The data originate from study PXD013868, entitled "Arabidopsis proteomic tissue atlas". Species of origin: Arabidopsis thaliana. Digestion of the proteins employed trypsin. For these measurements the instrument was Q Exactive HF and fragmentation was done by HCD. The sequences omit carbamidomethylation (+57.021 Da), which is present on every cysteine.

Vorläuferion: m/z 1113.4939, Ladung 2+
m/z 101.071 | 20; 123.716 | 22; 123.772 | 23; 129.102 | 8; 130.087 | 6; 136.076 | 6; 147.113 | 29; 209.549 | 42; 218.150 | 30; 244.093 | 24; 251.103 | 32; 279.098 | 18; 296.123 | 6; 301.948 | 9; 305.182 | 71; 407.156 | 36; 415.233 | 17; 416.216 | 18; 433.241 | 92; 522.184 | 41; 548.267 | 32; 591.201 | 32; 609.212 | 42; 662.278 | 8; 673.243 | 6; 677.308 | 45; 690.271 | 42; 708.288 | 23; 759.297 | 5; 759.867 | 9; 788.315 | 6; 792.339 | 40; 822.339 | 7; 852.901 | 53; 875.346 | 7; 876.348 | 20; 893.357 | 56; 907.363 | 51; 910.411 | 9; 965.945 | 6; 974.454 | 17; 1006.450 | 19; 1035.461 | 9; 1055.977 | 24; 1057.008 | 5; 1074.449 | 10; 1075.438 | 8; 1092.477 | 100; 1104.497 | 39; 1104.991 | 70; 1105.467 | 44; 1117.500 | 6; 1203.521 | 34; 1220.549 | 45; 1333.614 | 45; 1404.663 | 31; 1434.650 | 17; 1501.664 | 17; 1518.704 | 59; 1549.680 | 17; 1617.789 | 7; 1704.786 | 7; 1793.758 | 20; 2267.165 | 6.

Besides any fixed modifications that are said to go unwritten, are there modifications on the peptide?
No reportable modification.

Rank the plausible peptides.
DYQDSVNALQGKDDEDQSAK
Chance of being right: 99%
Alternative assignments: none

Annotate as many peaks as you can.
Q immonium at 101.071 | y1-18 at 129.102 | y1-17 at 130.087 | Y immonium at 136.076 | y1 at 147.113 | y2 at 218.150 | internal-QD at 244.093 | a2 at 251.103 | b2 at 279.098 | y3 at 305.182 | b3 at 407.156 | y4-18 at 415.233 | y4-17 at 416.216 | y4 at 433.241 | b4 at 522.184 | y5 at 548.267 | b5-18 at 591.201 | b5 at 609.212 | y6 at 677.308 | b6-18 at 690.271 | b6 at 708.288 | y14(2+) at 759.867 | y7 at 792.339 | b7 at 822.339 | y16(2+) at 852.901 | b8-18 at 875.346 | b8-17 at 876.348 | b8 at 893.357 | y8 at 907.363 | y17(2+) at 910.411 | y18-17(2+) at 965.945 | y18(2+) at 974.454 | b9 at 1006.450 | y9 at 1035.461 | y19(2+) at 1055.977 | y10-17 at 1075.438 | y10 at 1092.477 | prec-18(2+) at 1104.497 | prec-17(2+) at 1104.991 | y11-17 at 1203.521 | y11 at 1220.549 | y12 at 1333.614 | y13 at 1404.663 | b13 at 1434.650 | y14-17 at 1501.664 | y14 at 1518.704 | b14 at 1549.680 | y15 at 1617.789 | y16 at 1704.786 | b16 at 1793.758

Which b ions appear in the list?
b2, b3, b4, b5, b6, b7, b8, b9, b13, b14 and b16.

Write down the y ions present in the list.
y1, y2, y3, y4, y5, y6, y7, y8, y9, y10, y11, y12, y13, y14, y15, y16, y17, y18 and y19.

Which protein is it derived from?
TSK-associating protein 1 (TSA1, F4ICX9), residues 45 to 64 (not unique: other genes encoding it, 4).

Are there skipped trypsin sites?
Total missed: 1 (after K12).